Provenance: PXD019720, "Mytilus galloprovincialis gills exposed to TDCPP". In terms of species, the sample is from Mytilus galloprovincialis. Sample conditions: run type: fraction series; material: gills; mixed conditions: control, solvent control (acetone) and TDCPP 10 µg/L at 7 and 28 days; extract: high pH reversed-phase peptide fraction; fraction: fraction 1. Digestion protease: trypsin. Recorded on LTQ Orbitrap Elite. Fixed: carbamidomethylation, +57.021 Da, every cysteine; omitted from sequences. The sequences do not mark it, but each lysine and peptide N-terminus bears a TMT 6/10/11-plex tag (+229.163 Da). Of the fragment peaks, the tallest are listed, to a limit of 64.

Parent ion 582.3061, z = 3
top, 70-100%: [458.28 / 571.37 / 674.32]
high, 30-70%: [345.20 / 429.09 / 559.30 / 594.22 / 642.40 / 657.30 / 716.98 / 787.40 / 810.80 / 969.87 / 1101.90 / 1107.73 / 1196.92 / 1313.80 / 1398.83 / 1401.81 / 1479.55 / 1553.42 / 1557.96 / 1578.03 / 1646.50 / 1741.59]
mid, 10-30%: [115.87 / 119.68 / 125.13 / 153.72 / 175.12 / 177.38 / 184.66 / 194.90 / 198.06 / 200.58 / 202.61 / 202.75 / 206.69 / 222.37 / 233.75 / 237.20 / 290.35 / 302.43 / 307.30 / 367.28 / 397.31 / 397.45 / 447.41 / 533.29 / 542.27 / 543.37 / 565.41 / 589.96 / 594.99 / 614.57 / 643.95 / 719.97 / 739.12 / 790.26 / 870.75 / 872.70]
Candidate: DLLANSDIDNGNVR
Conf.: very high
Modified residues: only the fixed ones | Molecular formula: C69[13C]4H122N21[15N]O27 | Theoretical neutral mass: 1743.8954 Da | Precursor error: +0.6 ppm | Share of listed intensity explained: 29% | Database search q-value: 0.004 | Protein's organism: Mytilus galloprovincialis
Annotated peaks: 175.12 = y1 | 345.20 = b1 | 458.28 = b2 | 542.27 = y5-NH3 | 543.37 = a3 | 559.30 = y5 | 571.37 = b3 | 642.40 = b4 | 657.30 = y6-NH3 | 674.32 = y6 | 787.40 = y7